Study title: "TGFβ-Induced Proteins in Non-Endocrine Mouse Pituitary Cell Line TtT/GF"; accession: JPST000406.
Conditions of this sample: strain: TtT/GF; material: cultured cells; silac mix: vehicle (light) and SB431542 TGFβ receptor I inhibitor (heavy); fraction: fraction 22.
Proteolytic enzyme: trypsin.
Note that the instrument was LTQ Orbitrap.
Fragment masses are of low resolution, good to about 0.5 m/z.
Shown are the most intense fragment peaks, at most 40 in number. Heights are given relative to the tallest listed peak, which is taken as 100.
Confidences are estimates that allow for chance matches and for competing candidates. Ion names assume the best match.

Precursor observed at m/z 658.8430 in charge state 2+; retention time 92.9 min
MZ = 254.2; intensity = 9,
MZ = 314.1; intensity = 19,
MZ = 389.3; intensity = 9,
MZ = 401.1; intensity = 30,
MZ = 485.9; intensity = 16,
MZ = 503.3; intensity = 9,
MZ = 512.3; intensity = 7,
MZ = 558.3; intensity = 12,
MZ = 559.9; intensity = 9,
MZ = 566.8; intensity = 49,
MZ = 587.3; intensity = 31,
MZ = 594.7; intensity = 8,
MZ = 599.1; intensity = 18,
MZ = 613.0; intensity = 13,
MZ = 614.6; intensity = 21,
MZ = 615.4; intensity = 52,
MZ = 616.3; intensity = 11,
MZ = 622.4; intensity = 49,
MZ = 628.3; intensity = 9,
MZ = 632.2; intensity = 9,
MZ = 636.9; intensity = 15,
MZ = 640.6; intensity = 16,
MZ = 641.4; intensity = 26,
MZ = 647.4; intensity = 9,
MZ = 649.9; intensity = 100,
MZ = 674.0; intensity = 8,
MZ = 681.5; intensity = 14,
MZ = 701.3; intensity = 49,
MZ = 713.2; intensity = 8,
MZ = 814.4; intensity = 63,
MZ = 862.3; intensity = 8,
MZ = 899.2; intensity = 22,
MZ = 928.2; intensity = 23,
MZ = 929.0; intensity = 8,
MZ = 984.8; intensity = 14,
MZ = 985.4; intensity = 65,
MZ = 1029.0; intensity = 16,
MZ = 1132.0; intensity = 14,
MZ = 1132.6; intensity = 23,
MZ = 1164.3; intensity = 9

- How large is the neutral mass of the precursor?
  (m/z − 1.00728) × 2 = 1315.671 Da.

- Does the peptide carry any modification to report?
  Yes, modified as follows: a heavy SILAC label on K11.

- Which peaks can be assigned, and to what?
  254.2 is y2 | 401.1 is y3 | 587.3 is y4 | 701.3 is y5 | 814.4 is y6 | 985.4 is y8 | 1132.6 is y9 | 566.8 is y9++ | 615.4 is y10++ | 314.1 is b3-H2O | 599.1 is b6-NH3 | 713.2 is b7-NH3 | 649.9 is prec-H2O++

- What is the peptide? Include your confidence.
  SPFGNLNWFTK[Label:13C(6)]
P(correct): 99%

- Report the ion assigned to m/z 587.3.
  The annotation at m/z 587.3 is y4, which stands for the last 4 residues (WFTK), charge 1+.

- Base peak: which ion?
  The peak at m/z 649.9 is the ion prec-H2O++, which here means the whole peptide after loss of water.

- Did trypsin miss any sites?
  There are none.

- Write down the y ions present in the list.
  y2, y3, y4, y5, y6, y8, y9 and y10.